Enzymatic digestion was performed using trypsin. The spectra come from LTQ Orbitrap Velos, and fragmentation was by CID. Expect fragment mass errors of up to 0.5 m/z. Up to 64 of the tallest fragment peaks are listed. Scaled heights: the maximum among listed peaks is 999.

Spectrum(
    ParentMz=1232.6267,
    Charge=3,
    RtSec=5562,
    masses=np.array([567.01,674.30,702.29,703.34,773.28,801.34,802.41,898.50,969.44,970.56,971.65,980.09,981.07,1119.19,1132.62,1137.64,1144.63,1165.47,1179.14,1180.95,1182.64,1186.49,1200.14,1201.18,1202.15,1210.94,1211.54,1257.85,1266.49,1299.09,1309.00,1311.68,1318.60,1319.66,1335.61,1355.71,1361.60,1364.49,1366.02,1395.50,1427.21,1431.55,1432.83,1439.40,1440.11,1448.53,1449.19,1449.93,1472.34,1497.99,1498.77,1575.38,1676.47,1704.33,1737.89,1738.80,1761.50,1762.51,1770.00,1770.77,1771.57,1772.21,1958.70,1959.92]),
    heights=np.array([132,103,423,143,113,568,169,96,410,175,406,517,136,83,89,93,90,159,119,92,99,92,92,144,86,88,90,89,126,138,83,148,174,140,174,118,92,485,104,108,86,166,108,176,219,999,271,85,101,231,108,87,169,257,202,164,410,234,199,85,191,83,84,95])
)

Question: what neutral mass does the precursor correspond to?
3694.858 Da, obtained as 3 × (m/z − 1.00728).

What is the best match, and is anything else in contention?
[TMT6plex]-DC[Nethylmaleimide]EVPAPVGISVTDENGQVLGELNK[TMT6plex]EEDR (0.99)

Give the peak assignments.
| m/z | ion |
|---|---|
| 567.01 | y7++ |
| 674.30 | a3+ |
| 702.29 | b3+ |
| 703.34 | b3+ isotope |
| 773.28 | a4+ |
| 801.34 | b4+ |
| 802.41 | b4+ isotope |
| 898.50 | b5+ |
| 969.44 | b6+ |
| 970.56 | b6+ isotope |
| 980.09 | y15++ |
| 1132.62 | y7+ |
| 1137.64 | y18++ |
| 1165.47 | b8+ |
| 1266.49 | y21++ |
| 1318.60 | y9+ |
| 1319.66 | y9+ isotope |
| 1335.61 | b10+ |
| 1364.49 | y23++ |
| 1439.40 | y25-H2O++ |
| 1448.53 | y25++ |
| 1497.99 | y26++ |
| 1676.47 | y28++ |
| 1704.33 | b27++ |
| 1737.89 | b14+ |
| 1738.80 | b14+ isotope |
| 1761.50 | b28++ |

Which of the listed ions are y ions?
y7, y9, y15, y18, y21, y23, y25, y26 and y28.